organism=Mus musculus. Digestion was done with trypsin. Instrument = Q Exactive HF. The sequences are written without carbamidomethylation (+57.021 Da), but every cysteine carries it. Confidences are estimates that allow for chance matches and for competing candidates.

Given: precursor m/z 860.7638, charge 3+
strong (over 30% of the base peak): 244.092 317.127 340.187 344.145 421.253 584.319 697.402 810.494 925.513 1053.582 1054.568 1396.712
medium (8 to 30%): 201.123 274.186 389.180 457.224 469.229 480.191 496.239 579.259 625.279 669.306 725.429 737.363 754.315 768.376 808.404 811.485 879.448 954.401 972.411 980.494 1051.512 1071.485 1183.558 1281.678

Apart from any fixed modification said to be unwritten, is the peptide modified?
No modification to report.

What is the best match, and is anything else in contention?
ESSPLEEAEVLDDIQDLIYFVR
Posterior probability: 99%

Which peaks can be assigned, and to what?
{"244.09": "internal QD", "274.19": "y2", "340.19": "internal PLE", "344.15": "internal LDD", "421.25": "y3", "469.23": "internal PLEE", "496.24": "b5-H2O", "584.32": "y4", "625.28": "b6-H2O", "669.31": "internal PLEEAE", "697.40": "y5", "754.32": "b7-H2O", "810.49": "y6", "925.51": "y7", "954.40": "b9-H2O", "972.41": "b9", "1053.58": "y8", "1071.49": "b10", "1281.68": "y10", "1396.71": "y11"}